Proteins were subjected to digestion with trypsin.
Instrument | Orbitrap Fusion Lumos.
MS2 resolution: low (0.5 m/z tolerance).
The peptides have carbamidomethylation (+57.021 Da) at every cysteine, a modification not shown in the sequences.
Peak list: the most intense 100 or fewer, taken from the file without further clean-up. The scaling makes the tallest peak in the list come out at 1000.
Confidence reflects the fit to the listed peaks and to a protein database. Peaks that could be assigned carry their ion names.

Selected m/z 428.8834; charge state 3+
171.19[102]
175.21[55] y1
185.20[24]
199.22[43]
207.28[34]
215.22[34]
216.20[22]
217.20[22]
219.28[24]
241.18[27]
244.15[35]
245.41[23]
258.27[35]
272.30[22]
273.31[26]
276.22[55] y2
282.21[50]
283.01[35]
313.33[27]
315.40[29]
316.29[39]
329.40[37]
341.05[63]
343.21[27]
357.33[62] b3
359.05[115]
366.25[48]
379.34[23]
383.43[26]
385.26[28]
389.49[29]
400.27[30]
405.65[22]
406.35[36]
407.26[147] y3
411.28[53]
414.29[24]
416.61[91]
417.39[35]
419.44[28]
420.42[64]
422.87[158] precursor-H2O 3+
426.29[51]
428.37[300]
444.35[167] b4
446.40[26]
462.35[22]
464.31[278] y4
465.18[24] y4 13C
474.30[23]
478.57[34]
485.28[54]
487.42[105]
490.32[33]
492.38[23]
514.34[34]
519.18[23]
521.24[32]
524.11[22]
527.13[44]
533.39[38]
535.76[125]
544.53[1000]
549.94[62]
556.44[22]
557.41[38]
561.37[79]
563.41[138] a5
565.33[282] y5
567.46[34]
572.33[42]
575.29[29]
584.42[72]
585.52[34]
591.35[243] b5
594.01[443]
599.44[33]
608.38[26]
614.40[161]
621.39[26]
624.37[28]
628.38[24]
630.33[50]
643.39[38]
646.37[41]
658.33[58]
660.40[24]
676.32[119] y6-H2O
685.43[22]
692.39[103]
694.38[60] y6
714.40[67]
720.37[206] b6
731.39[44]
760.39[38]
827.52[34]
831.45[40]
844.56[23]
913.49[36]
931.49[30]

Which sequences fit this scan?
TRVSFETGMTR
Certainty: near certain, 99%